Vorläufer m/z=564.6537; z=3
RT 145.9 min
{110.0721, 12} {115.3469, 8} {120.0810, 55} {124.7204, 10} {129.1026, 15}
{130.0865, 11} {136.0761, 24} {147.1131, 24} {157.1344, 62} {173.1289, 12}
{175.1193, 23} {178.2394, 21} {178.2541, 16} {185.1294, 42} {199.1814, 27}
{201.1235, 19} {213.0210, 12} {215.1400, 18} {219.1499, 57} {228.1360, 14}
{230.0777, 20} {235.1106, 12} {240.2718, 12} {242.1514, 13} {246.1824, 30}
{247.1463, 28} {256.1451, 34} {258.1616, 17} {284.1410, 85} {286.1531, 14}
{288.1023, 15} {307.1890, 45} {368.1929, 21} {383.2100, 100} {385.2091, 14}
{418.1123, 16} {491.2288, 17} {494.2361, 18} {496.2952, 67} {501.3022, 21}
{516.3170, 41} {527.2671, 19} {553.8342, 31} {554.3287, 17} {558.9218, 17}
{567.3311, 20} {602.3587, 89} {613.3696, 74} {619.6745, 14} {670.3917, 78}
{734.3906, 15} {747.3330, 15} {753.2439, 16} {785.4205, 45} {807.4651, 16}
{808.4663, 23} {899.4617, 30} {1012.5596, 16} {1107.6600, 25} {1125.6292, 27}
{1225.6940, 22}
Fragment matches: 147.11: y1, 246.18: y2, 173.13: y3++, 516.32: y5, 613.37: y6, 307.19: y6++, 670.39: y7, 785.42: y8, 899.46: y9, 1125.63: y11, 185.13: b2, 567.33: b5, 129.10: y1-H2O, 130.09: y1-NH3, 157.13: a2, 368.19: int PGNV, 383.21: int PWV, 496.30: int LPWV
Matches:
* ALPWVLLNDGPGNVVK [confident, 99%]
Modified residues: none
Formula: C79H126N20O21
Share of listed intensity explained: 43%
Backbone bonds with an ion: 10 of 15
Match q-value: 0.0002
Taxon: Caenorhabditis elegans
Observed mass: 1690.939 Da

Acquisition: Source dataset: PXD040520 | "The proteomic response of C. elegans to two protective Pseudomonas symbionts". Organism(s): Caenorhabditis elegans. Sample conditions: material: whole body; genotype: wild type; treatment: Pseudomonas lurida MYb11; time: 12 h post L4 (young adult); medium: peptone-free medium plates. Digestion of the proteins employed trypsin. MS2 spectra: HCD, acquired on Orbitrap Fusion Lumos.